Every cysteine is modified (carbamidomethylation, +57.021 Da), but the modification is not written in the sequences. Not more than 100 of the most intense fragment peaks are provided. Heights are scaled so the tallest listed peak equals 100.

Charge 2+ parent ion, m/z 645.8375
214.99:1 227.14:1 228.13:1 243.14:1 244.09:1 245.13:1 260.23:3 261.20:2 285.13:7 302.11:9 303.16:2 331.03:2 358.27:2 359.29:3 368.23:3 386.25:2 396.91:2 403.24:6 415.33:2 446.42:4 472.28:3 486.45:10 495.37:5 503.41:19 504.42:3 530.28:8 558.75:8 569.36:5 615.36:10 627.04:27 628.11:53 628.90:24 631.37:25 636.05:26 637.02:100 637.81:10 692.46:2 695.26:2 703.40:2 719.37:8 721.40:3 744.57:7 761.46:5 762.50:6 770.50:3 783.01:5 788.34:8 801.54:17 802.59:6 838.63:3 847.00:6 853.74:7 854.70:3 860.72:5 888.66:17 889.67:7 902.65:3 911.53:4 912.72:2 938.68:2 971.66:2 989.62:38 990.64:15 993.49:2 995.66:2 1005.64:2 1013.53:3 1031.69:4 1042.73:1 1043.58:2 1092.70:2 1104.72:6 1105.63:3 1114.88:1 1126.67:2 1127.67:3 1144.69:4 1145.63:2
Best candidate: WDTSGLQGSVLK
P(correct): 0.99
PTMs: none
Precursor mass error: -0.9 ppm
Bonds covered: 11 of 11
Neutral mass: 1289.660 Da
Residues the ladder does not order: none
Peak identities: prec-H2O++ 637.02, y10 989.62, y6 631.37, y5 503.41, y9 888.66, y8 801.54, y10 isotope 990.64, y5-NH3 or y10-H2O++ 486.45, b2 302.11, b7 788.34, y9 isotope 889.67, y7 744.57, b3 403.24, y8 isotope 802.59, y11 1104.72, y10++ 495.37, b11 1144.69, b10 1031.69, y4 446.42, y5 isotope 504.42, y2 260.23, b7-H2O 770.50, y11 isotope 1105.63, y3 359.29, b4-H2O 472.28, b10-H2O 1013.53, b11-NH3 1127.67, y10-H2O 971.66, b11 isotope 1145.63

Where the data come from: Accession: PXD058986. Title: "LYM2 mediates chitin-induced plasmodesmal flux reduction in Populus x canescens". Sample origin: Populus tremula x Populus alba. Experimental condition: strain: INRA 717-1B4; material: leaf; extract: chitin bead affinity pull-down, SDS-PAGE gel slice in-gel tryptic digest. The protease used was trypsin. Data were collected on LTQ Orbitrap Velos. MS2 resolution: low (0.5 m/z tolerance).